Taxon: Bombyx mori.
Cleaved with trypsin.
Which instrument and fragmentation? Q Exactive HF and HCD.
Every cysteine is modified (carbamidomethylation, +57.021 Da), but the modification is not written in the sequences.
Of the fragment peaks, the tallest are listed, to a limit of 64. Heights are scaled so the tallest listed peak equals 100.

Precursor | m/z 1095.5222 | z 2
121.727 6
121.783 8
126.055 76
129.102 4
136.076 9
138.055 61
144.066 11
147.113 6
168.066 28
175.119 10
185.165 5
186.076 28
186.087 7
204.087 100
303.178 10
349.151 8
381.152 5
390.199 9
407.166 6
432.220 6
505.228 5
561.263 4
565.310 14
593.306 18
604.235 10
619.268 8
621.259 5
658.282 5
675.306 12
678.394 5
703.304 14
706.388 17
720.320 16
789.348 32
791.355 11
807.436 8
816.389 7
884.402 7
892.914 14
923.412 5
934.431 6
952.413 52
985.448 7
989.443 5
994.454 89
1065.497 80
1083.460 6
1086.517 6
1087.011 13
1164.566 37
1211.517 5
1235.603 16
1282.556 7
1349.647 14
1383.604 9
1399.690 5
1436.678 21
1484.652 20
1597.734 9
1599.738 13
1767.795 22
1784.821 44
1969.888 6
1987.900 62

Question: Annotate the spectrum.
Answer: 1484.652: y13 | 593.306: b5 | 706.388: b6 | 720.320: y6 | 565.310: a5 | 1087.011: parent-NH3++ | 791.355: y7 | 1597.734: y14 | 390.199: y3 | 136.076: imm. Y | 1383.604: y12 | 619.268: y5 | 807.436: b7 | 1282.556: y11 | 1086.517: parent-H2O++ | 147.113: y1 | 1083.460: y9 | 923.412: y16-H2O++ | 1211.517: y10 | 1399.690: b12 | 185.165: a2 | 678.394: a6 | 989.443: y17++ | 505.228: y4 | 129.102: y1-H2O

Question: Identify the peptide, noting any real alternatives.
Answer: IVNEHLTTAQEYATNDNEK
P(correct): 0.99

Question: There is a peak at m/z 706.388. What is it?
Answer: The signal at m/z 706.388 is annotated b6: the first 6 residues (IVNEHL), charge 1+.

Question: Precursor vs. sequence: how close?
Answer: Theoretical m/z = 1095.5191, thus error = +2.8 ppm.

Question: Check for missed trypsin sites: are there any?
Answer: No missed sites.

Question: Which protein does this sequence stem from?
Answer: Dipeptidyl peptidase 3 (101739960, A0A8R1WH64), residues 298 to 316.